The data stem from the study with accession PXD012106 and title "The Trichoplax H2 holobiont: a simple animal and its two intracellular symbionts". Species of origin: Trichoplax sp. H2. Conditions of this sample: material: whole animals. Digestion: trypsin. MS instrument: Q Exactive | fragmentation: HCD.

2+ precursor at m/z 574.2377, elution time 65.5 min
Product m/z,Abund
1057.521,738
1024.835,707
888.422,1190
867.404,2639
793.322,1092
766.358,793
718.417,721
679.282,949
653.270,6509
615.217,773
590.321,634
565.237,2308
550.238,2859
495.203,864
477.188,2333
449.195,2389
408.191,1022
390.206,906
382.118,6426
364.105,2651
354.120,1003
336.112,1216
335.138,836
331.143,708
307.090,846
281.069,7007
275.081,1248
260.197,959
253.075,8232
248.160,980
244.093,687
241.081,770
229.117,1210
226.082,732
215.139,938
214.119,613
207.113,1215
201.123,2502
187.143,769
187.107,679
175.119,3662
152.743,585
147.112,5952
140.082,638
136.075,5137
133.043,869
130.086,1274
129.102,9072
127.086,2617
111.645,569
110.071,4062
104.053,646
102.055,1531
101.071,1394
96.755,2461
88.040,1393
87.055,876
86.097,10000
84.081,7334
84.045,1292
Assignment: C[Pyro-carbamidomethyl]HTIMNC[Carbamidomethyl]TK
Est. probability: 75%
Alternative assignments: something unlisted - 25%
Fragment annotation:
86.10  Imm-L/I
129.10  y1-18
253.08  a2
84.08  Imm-K-17
281.07  b2
653.27  y5
382.12  b3
147.11  y1
110.07  Imm-H
364.11  b3-18
867.40  y7
477.19  b4-18
565.24  prec-18^2
130.09  y1-17
275.08  int. NC[Carbamidomethyl]
408.19  y3
354.12  a3
248.16  y2
215.14  int. TI
87.06  Imm-N
133.04  Imm-C(cam)
495.20  b4
766.36  y6
187.14  int. TI-28
104.05  Imm-M